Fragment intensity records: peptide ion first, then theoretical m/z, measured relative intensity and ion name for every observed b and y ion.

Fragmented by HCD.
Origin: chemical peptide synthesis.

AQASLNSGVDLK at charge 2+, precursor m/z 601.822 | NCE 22
[
1003.542 [1.00] = y10
200.103 [0.74] = b2
932.505 [0.43] = y9
271.140 [0.27] = b3
732.389 [0.25] = y7
845.473 [0.14] = y8
618.346 [0.09] = y6
260.197 [0.09] = y2
375.224 [0.08] = y3
566.304 [0.08] = y11 2+
358.172 [0.07] = b4
531.314 [0.05] = y5
943.448 [0.05] = b10
471.256 [0.05] = b5
502.275 [0.04] = y10 2+
147.113 [0.04] = y1
585.299 [0.03] = b6
828.421 [0.02] = b9
1056.532 [0.02] = b11
672.331 [0.01] = b7
474.292 [0.01] = y4
729.353 [0.01] = b8
466.756 [0.01] = y9 2+
423.240 [0.01] = y8 2+
]

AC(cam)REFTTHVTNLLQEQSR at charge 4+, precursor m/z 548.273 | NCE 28
[
715.846 [1.00] = b12 2+
647.311 [0.81] = y5
659.304 [0.77] = b11 2+
519.252 [0.32] = y4
390.210 [0.11] = y3
772.388 [0.10] = b13 2+
602.282 [0.07] = b10 2+
551.759 [0.06] = b9 2+
262.151 [0.05] = y2
502.224 [0.05] = b8 2+
760.395 [0.04] = y6
324.159 [0.04] = y5 2+
175.119 [0.04] = y1
836.417 [0.03] = b14 2+
380.701 [0.03] = y6 2+
837.434 [0.02] = y14 2+
260.130 [0.01] = y4 2+
439.872 [0.01] = b11 3+
601.639 [0.01] = y15 3+
]

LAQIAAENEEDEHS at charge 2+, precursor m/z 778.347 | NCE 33
[
313.187 [1.00] = b3
1130.423 [0.46] = y10
1059.386 [0.32] = y9
185.128 [0.30] = b2
243.109 [0.26] = y2
1243.507 [0.17] = y11
859.306 [0.16] = y7
988.349 [0.14] = y8
487.178 [0.13] = y4
372.151 [0.13] = y3
616.221 [0.10] = y5
426.271 [0.09] = b4
745.263 [0.07] = y6
497.308 [0.05] = b5
568.345 [0.01] = b6
1371.566 [0.01] = y12
1442.603 [0.01] = y13
565.715 [0.01] = y10 2+
530.197 [0.01] = y9 2+
]

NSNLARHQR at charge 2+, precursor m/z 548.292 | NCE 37
[
175.119 [1.00] = y1
202.082 [0.57] = b2
440.236 [0.40] = y3
921.465 [0.24] = b8
656.347 [0.23] = b6
316.125 [0.21] = b3
303.178 [0.17] = y2
793.406 [0.15] = b7
429.209 [0.11] = b4
491.270 [0.10] = y8 2+
390.733 [0.09] = y6 2+
461.236 [0.06] = b8 2+
334.191 [0.06] = y5 2+
447.754 [0.06] = y7 2+
667.375 [0.04] = y5
397.207 [0.03] = b7 2+
]